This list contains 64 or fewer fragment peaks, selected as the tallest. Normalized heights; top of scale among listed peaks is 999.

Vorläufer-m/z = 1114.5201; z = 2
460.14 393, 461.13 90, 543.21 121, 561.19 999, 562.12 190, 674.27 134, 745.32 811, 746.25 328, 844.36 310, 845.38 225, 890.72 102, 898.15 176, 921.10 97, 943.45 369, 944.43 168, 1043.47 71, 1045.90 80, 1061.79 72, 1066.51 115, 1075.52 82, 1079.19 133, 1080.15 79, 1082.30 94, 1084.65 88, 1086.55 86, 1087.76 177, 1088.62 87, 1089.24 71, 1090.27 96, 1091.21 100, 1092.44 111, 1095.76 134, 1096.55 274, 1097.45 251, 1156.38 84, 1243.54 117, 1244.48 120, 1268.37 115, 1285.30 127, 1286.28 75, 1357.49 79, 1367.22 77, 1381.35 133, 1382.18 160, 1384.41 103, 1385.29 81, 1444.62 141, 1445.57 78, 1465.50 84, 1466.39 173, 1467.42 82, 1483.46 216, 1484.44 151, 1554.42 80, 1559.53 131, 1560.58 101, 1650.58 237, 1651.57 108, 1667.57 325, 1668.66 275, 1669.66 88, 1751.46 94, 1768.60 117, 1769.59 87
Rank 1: YEDNFDSNSNVVVAITPTDK
ID confidence: secure, 99%
Other possibilities: nothing close
Formula: C96H146N24O37
Intensity explained: 61%
Bond coverage: 9 of 19
Measured neutral mass: 2227.026 Da
Order not shown by the fragments: Y1-D6, S9-V11, P17-K20
Labelled peaks:
y4	460.14
y4 isotope	461.13
y5-H2O	543.21
y5	561.19
y5 isotope	562.12
y6	674.27
y7	745.32
y7 isotope	746.25
y8	844.36
y9	943.45
y9 isotope	944.43
y12	1243.54
b11-NH3	1268.37
b11	1285.30
b11 isotope	1286.28
y13	1357.49
b12	1384.41
b12 isotope	1385.29
y14	1444.62
y14 isotope	1445.57
b13-H2O	1465.50
b13	1483.46
b13 isotope	1484.44
b15-NH3	1650.58
b15-NH3 isotope	1651.57
b15	1667.57
b15 isotope	1668.66
b16	1768.60
b16 isotope	1769.59

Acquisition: Enzymatic digestion was performed using trypsin. The fragmentation method was CID. Fragment tolerance: 0.5 m/z.